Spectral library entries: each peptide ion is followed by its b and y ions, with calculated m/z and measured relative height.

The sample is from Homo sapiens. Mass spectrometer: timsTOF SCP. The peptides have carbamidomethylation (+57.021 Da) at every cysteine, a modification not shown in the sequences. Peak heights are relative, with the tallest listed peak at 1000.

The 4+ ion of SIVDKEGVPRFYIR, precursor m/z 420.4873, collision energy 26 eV
415.219,287 b4
426.248,408 y6++
451.266,388 y3
475.782,318 y7++
504.293,1000 y8++
568.814,369 y9++
598.335,401 y4
632.862,382 y10++
690.375,287 y11++
739.909,395 y12++

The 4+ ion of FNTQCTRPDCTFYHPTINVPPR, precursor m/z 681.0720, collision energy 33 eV
262.119,374 b2
272.172,237 y2
363.166,290 b3
369.224,1000 y3
447.264,447 y8++
468.293,442 y4
491.225,232 b4
503.232,368 b8++
515.793,605 y9++
582.336,290 y5
695.420,490 y6
796.468,184 y7
801.398,268 y13++
893.520,500 y8
907.438,247 y15++

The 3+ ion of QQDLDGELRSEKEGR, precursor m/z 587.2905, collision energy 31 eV
232.140,242 y2
257.124,190 b2
361.183,433 y3
431.230,489 y7++
487.773,805 y8++
489.278,359 y4
552.294,264 y9++
580.805,957 y10++
618.321,312 y5
638.318,455 y11++
694.860,186 y12++
705.353,87 y6
752.374,1000 y13++
793.376,203 b14++
816.403,208 y14++
899.411,143 b8

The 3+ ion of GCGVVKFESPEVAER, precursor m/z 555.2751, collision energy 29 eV
218.059,322 b2
275.081,425 b3
304.162,486 y2
350.685,575 y6++
374.149,253 b4
375.199,507 y3
394.201,548 y7++
439.215,808 b8++
473.218,62 b5
474.267,1000 y4
482.731,541 b9++
532.256,514 y9++
596.304,541 y10++
601.313,185 b6
603.310,986 y5
645.838,507 y11++
695.372,404 y12++
700.362,288 y6
723.883,568 y13++
748.381,68 b7
787.394,425 y7
877.424,377 b8
916.437,411 y8
964.456,438 b9
1063.505,212 y9
1190.551,212 b11

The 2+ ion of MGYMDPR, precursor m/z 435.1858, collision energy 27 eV
272.172,1000 y2
352.133,125 b3
518.239,368 y4
681.302,85 y5
738.324,281 y6

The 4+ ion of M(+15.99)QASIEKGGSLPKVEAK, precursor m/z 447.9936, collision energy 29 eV
218.150,777 y2
276.101,339 b2
336.208,89 y6++
347.138,652 b3
347.193,482 y3
434.170,411 b4
446.261,1000 y4
464.777,616 y9++
574.356,643 y5
608.306,357 b12++
671.409,821 y6
678.398,223 y13++
721.914,89 y14++
985.568,295 y10

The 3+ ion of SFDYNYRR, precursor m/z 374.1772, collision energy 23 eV
304.667,853 y4++
331.220,400 y2
386.198,631 y5++
443.712,1000 y6++
517.246,547 y7++
608.326,211 y4

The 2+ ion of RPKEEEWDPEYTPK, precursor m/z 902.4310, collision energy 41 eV
244.166,1000 y2
254.161,506 b2
345.213,291 y3
511.299,595 b4
734.372,506 y6
1070.490,266 b8
1164.521,139 y9

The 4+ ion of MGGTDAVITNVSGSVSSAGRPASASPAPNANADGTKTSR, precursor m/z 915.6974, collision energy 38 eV
347.138,121 b4
363.199,218 y3
462.165,259 b5
616.305,1000 y12++
632.271,512 b7
649.363,241 y6
651.823,575 y13++
700.350,396 y14++
743.866,270 y15++
745.355,149 b8
764.390,339 y7
835.427,339 y8
846.403,391 b9
906.945,586 y19++
949.470,121 y9
1136.057,460 y24++

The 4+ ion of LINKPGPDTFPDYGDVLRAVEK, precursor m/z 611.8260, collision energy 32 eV
341.218,492 b3
465.274,556 y8++
469.313,460 b4
575.317,1000 y10++
602.362,357 y5
632.830,428 y11++
648.335,619 b12++
681.357,476 y12++
715.446,310 y6
805.415,167 y14++
814.515,79 y7
835.467,437 b8
911.455,413 y16++
936.515,159 b9
986.563,373 y9
988.492,190 y18++
1083.583,302 b10
1149.626,206 y10

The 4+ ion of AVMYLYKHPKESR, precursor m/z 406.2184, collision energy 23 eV
262.151,259 y2
302.153,374 b3
377.204,286 y6++
391.194,313 y3
441.251,361 y7++
519.289,231 y4
522.783,571 y8++
578.301,292 b5
579.325,605 y9++
616.336,415 b10++
616.341,1000 y5
660.857,415 y10++
726.377,354 y11++
753.400,61 y6
881.495,347 y7
1044.558,61 y8

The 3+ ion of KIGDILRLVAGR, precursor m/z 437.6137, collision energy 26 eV
232.140,220 y2
303.178,267 y3
402.246,328 y4
449.303,1000 y8++
506.817,482 y9++
515.330,210 y5
535.327,851 y10++
591.870,769 y11++

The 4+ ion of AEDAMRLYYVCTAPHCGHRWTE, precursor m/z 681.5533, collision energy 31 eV
316.114,794 b3
387.151,237 b4
435.187,534 y3
473.203,565 y7++
590.259,641 y9++
591.289,191 y4
606.790,473 b10++
625.778,618 y10++
674.293,405 b6
676.302,328 y11++
728.347,145 y5
737.329,435 b12++
756.317,1000 y12++
785.369,359 y6
787.377,435 b7
805.851,405 y13++
887.383,634 y14++
945.400,542 y7
950.440,214 b8
1113.503,221 b9
1179.511,275 y9
1250.548,267 y10

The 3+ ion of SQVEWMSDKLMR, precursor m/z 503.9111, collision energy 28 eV
216.098,619 b2
306.159,463 y2
315.166,415 b3
375.202,238 y6++
419.243,218 y3
440.723,469 y7++
533.762,1000 y8++
547.338,762 y4
598.284,395 y9++
647.818,449 y10++
662.365,340 y5
749.397,912 y6
880.438,456 y7
1066.517,170 y8
1195.560,326 y9